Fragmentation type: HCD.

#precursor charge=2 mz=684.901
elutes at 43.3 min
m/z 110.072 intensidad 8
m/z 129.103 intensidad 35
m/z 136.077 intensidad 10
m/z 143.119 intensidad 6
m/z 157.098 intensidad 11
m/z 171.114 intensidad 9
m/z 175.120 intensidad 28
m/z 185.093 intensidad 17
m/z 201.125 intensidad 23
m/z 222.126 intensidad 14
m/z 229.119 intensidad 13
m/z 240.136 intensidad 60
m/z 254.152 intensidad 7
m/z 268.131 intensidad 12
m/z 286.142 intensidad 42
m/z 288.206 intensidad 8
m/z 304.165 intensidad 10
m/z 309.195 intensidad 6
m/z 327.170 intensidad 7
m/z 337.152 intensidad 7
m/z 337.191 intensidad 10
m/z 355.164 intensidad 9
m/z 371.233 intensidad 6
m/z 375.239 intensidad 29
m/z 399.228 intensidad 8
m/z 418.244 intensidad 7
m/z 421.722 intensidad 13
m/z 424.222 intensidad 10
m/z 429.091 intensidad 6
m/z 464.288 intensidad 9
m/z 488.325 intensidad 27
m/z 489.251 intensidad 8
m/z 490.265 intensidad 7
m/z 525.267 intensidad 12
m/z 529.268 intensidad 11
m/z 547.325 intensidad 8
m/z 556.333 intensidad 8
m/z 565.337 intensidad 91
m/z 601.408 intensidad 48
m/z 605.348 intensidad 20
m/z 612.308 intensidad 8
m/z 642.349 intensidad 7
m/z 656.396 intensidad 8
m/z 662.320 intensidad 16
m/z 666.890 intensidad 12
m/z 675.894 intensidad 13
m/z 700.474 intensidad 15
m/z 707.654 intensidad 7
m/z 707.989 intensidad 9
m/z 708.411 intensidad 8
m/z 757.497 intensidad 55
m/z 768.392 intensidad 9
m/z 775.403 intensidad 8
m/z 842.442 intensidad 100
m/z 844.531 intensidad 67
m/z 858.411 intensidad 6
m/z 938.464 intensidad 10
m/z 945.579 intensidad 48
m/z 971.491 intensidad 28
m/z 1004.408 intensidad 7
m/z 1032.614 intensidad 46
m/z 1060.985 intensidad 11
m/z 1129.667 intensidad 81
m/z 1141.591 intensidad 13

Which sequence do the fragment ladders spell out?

Neutral precursor mass: 1367.787 Da, from m/z 684.901 at charge 2+.

y-ion series, C-terminus onward, starting at 19.018 (water plus a proton):
y1 175.120: +156.102 = R
y2 288.206: +113.086 = L/I
y3 375.239: +87.033 = S
y4 488.325: +113.086 = L/I
y5 601.408: +113.083 = L/I
y6 700.474: +99.066 = V
y7 757.497: +57.023 = G
y8 844.531: +87.034 = S
y9 945.579: +101.048 = T
y10 1032.614: +87.035 = S
y11 1129.667: +97.053 = P
How far from the last y ion to MH+? 239.13 = unidentified residues

b ions: N-terminus first, starting mass one proton (1.007):
b? 240.136: +239.129 = unidentified residues
b? 337.191: +97.055 = P
b? 424.222: +87.031 = S
b? 525.267: +101.045 = T
b? 612.308: +87.041 = S
b? 768.392: +156.084 = maybe R, or G + V; order not shown

That gives <239.129>PSTSGVLLSLR; these steps do not settle the rest. Each L may be isoleucine.

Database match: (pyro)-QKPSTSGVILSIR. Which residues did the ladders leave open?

239.129 Da is (pyro)-QK, whose residues add up to 239.127.
Peptide mass: 1367.777 Da (calculated).

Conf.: near certain, 99%
Identified fragments: {"129.103": "internal GV-CO", "157.098": "internal GV", "175.120": "y1", "185.093": "internal PS", "201.125": "internal LS", "222.126": "b2-H2O", "240.136": "b2", "288.206": "y2", "309.195": "a3", "337.191": "b3", "375.239": "y3", "424.222": "b4", "464.288": "y9-H2O++", "488.325": "y4", "525.267": "b5", "529.268": "internal PSTSGV", "556.333": "y11-H2O++", "565.337": "y11++", "601.408": "y5", "612.308": "b6", "675.894": "p-H2O++", "700.474": "y6", "757.497": "y7", "768.392": "b8", "844.531": "y8", "945.579": "y9", "1032.614": "y10", "1129.667": "y11"}
Further peaks fit a co-eluting peptide: DLGLEPQELAER (2+, m/z 685.36): b2 229.119, b3 286.142, y2 304.165, b4 399.228, y7 842.442, y8 971.491, y10 1141.591